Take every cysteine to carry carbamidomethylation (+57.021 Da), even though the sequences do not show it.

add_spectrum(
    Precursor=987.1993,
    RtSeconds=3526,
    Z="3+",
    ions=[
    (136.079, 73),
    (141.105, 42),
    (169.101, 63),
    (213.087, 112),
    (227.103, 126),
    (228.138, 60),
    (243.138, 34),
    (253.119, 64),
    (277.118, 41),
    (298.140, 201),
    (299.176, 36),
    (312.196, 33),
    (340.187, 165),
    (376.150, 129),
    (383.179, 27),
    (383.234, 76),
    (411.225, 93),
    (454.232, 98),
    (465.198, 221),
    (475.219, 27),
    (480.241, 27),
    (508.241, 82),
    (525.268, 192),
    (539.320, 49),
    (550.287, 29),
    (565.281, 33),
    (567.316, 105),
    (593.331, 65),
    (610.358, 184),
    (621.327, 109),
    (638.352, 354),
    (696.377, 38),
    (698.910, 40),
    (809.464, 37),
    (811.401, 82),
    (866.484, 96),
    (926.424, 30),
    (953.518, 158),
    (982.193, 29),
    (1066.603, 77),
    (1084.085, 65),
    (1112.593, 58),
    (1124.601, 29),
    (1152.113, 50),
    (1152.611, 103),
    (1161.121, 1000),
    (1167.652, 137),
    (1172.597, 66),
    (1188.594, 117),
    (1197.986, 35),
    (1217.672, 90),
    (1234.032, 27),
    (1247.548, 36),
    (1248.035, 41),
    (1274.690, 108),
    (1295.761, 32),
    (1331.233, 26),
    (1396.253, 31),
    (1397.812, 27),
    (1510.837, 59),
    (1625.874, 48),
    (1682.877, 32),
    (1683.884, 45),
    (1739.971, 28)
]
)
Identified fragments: 1167.652 y11 | 1295.761 y12 | 698.910 y13^2+ | 1510.837 y14 | 1625.874 y15 | 1084.085 y20^2+ | 1112.593 y21^2+ | 1161.121 y22^2+ | 1217.672 y23^2+ | 1274.690 y24^2+ | 1331.233 y25^2+ | 298.140 b3 | 411.225 b4 | 525.268 b5 | 638.352 b6 | 539.320 y5-18 | 1152.113 y22-18^2+ | 1152.611 y22-17^2+ | 508.241 b5-17 | 621.327 b6-17 | 610.358 a6 | 227.103 PE internal | 340.187 PEI internal | 454.232 PEIN internal | 567.316 PEINL internal
First choice: APEINLPGPMSLIDNTKGQLVVNPEALK isolated at M+1 [fairly high, 90%]
Formula: C131H220N34O41S | Theoretical neutral mass: 2957.5896 Da | Bond coverage: 11 of 27 | Protein's organism: Homo sapiens

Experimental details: The sample was taken from Homo sapiens. The digesting enzyme was trypsin. Ions fragmented via HCD.